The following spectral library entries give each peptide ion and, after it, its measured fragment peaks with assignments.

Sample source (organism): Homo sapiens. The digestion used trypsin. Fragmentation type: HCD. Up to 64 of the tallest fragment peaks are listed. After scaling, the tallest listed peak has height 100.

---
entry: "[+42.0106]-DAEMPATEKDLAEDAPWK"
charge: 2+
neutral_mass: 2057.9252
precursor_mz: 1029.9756
msms:
  129.102: 10  # y1-H2O
  130.086: 7  # y1-NH3
  147.113: 8  # y1
  159.092: 7  # imm W
  169.097: 9
  175.119: 8
  185.092: 29
  187.072: 5
  213.087: 48
  241.082: 5
  251.151: 14
  255.994: 5
  256.145: 14
  258.147: 5
  270.145: 10  # int. PAT
  277.086: 16
  284.139: 29
  308.903: 6
  314.135: 14
  316.114: 12  # int. AED
  333.192: 19  # y2
  342.129: 100
  349.308: 5
  379.162: 7
  398.218: 5
  412.236: 11  # y3-H2O
  428.110: 7
  430.244: 75  # y3
  446.123: 7
  456.260: 5
  461.143: 5
  489.165: 41  # b4
  501.282: 44  # y4
  527.284: 8  # int. PATEK
  539.736: 6
  634.649: 5
  642.312: 5  # y11-H2O++
  745.360: 10  # y6
  755.396: 13
  776.891: 9  # y14-H2O++
  784.891: 9
  785.892: 39  # y14++
  799.402: 6
  816.396: 13  # y7
  827.419: 13
  929.481: 10  # y8
  973.455: 5
  988.978: 9
  997.970: 18
  998.484: 10
  1027.507: 5
  1044.503: 16  # y9
  1066.481: 9
  1068.486: 5
  1070.500: 19
  1141.538: 24
  1153.547: 5
  1301.655: 8  # y11
  1402.693: 23  # y12
  1494.679: 12
  1558.683: 7  # b14
  1570.772: 48  # y14
  1596.824: 8
  1598.795: 5
Estimated confidence: 0.90

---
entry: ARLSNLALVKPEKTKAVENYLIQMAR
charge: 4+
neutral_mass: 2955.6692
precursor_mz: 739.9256
msms:
  102.056: 5  # imm E
  129.103: 100
  136.076: 6  # imm Y
  147.113: 5
  158.637: 5
  169.134: 6
  175.119: 4  # y1
  200.140: 5  # int. KA
  228.171: 5  # int. VK
  363.716: 14  # b7++
  377.199: 6  # y3
  505.255: 24  # y4
  528.285: 15
  550.675: 16  # b15+++
  556.759: 4
  568.354: 7
  574.351: 4  # b16+++
  598.045: 7
  606.314: 4
  607.373: 7  # b17+++
  607.711: 19
  618.339: 31  # y5
  619.967: 4
  620.335: 5
  650.396: 6  # b18+++
  650.725: 16
  655.387: 12  # b6
  688.405: 5  # b19+++
  699.118: 4
  726.429: 15  # b7
  727.176: 4
  730.607: 4
  731.425: 25  # y6
  731.908: 4
  731.976: 4
  735.671: 8  # parent-NH3++++
  735.922: 23  # parent-NH3++++ iso1
  736.172: 29  # parent-NH3++++ iso2
  737.191: 4
  742.758: 12  # b20+++
  743.090: 23  # b20+++ iso1
  753.062: 4
  759.552: 4
  765.445: 6
  780.454: 15  # b21+++
  780.790: 25  # b21+++ iso1
  818.819: 6
  825.509: 4  # b15++
  839.509: 19  # b8
  849.396: 4
  867.433: 5
  894.484: 13  # y7
  896.979: 5
  938.580: 41  # b9
  946.010: 53  # y16++
  995.527: 5
  1008.528: 20  # y8
  1010.054: 15  # y17++
  1060.595: 5
  1066.674: 4  # b10
  1137.571: 17  # y9
  1170.186: 6  # b21++
  1236.633: 11  # y10
  1327.698: 4
Estimated confidence: 0.99

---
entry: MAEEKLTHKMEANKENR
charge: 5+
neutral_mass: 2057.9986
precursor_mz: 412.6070
msms:
  102.055: 20  # imm E
  104.053: 100  # imm M
  110.072: 19  # imm H
  129.102: 82
  130.069: 12
  155.082: 13
  173.092: 44  # int. AE-CO
  175.090: 20  # a2
  175.119: 12  # y1
  201.087: 30  # int. AE
  203.085: 9  # b2
  239.114: 9  # int. TH
  240.134: 17
  265.140: 8  # y4-NH3++
  273.653: 9  # y4++
  289.162: 41  # y2
  366.193: 18  # y6++
  368.182: 8
  373.858: 10  # y9+++
  399.603: 12
  399.803: 10
  400.194: 7  # y3-H2O
  403.007: 41
  403.207: 40
  403.408: 21
  403.607: 9
  418.205: 49  # y3
  419.544: 16  # y10+++
  421.710: 9  # y7-H2O++
  428.225: 11
  428.475: 11
  430.715: 13  # y7++
  453.226: 18  # y11+++
  456.229: 12
  456.480: 11
  460.485: 29
  460.736: 32
  469.263: 7
  473.992: 8
  478.246: 11
  478.493: 16
  478.743: 17
  482.747: 85
  482.998: 84
  485.245: 9
  487.722: 8  # y8-NH3++
  490.921: 14  # y12+++
  496.234: 32  # y8++
  533.620: 12  # y13+++
  546.300: 13  # y4
  551.771: 8  # y9-NH3++
  560.283: 27  # y9++
  564.956: 9
  570.630: 27
  570.964: 31
  576.634: 23  # y14+++
  613.644: 13
  613.978: 19
  619.647: 8  # y15+++
  628.812: 12  # y10++
  660.343: 9  # y5
  679.335: 12  # y11++
  731.380: 10  # y6
  735.878: 13  # y12++
Estimated confidence: 0.99

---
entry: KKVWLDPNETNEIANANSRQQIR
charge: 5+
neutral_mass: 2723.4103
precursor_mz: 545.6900
msms:
  102.055: 9  # imm E
  104.053: 7
  120.081: 25
  129.102: 68  # b2++
  147.113: 7
  157.134: 4
  159.092: 4  # imm W
  175.119: 12  # y1
  187.144: 23
  191.118: 9
  204.135: 8
  212.103: 8  # int. PN
  215.123: 4
  215.139: 21
  219.113: 6
  244.093: 4  # int. NE
  246.181: 11
  260.143: 17
  288.203: 15  # y2
  316.187: 6
  317.218: 4
  385.732: 3  # b6++
  386.691: 4
  387.192: 11
  389.186: 8
  404.250: 6
  428.711: 7
  437.214: 5
  437.716: 14
  451.252: 4  # y7++
  451.732: 5
  479.800: 13
  486.771: 8  # y8++
  517.334: 6
  535.778: 11
  537.290: 8
  543.793: 26  # y9++
  555.800: 6  # b9++
  570.797: 5  # y10-NH3++
  579.311: 100  # y10++
  601.807: 5
  630.419: 5
  635.854: 26  # y11++
  637.322: 5
  638.310: 4
  654.840: 11  # b11-NH3++
  655.429: 4  # b5
  663.347: 7  # b11++
  700.374: 12  # y12++
  701.362: 11
  701.455: 11
  719.356: 4  # b12-NH3++
  727.868: 15  # b12++
  757.396: 8  # y13++
  757.899: 9  # y13++ iso1
  770.459: 9  # b6
  772.374: 10
  773.376: 23
  803.405: 10
  830.499: 40
  872.936: 3
  873.424: 4
  874.425: 15
  958.596: 5
Estimated confidence: 0.99